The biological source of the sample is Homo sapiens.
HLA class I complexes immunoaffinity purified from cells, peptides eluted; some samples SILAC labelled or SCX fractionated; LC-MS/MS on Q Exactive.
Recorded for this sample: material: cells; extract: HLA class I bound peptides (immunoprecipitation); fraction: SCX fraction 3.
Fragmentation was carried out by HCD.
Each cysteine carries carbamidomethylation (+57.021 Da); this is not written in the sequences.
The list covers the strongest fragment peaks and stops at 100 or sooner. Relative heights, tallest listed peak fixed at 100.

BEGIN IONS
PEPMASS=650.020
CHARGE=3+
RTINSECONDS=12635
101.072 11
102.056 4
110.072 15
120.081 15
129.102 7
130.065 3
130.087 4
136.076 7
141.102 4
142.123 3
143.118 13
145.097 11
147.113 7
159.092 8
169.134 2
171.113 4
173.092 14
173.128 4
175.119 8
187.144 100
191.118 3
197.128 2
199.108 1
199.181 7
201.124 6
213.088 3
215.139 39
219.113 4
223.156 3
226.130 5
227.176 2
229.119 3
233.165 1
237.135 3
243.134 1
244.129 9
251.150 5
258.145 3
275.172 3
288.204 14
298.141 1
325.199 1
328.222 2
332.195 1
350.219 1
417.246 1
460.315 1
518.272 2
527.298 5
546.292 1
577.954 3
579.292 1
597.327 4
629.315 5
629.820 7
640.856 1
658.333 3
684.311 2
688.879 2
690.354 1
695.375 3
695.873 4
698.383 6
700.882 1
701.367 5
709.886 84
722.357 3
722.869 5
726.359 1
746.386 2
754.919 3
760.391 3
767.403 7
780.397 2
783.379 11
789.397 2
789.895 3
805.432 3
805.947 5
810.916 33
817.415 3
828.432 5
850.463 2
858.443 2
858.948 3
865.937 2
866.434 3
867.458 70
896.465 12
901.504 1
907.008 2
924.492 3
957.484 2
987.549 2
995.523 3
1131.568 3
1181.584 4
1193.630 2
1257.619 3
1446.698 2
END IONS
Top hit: TLLSDPTYRELIEQ(deam)LR (prob. 99%)
Formula: C86H142N22O29
Theoretical neutral mass: 1947.0313 Da
Share of listed intensity explained: 57%
Backbone bonds with an ion: 9 of 15
From protein: Stress-induced-phosphoprotein 1 (STIP1, P31948)
Observed mass: 1947.038 Da
Fragment matches: 102.056 = immonium E; 136.076 = immonium Y; 171.113 = int PT-CO; 173.128 = int LS-CO; 175.119 = y1; 187.144 = a2; 197.128 = b2-H2O; 199.108 = int PT; 199.181 = int LL-CO; 201.124 = int LS; 213.088 = int DP; 215.139 = b2; 227.176 = int LL; 243.134 = int EL; 288.204 = y2; 328.222 = b3; 417.246 = y3; 518.272 = int PTYR; 546.292 = y4; 700.882 = y11-H2O++; 701.367 = y11-NH3++; 709.886 = y11++; 767.403 = y12++; 810.916 = y13++; 858.948 = y14-NH3++; 867.458 = y14++; 901.504 = y7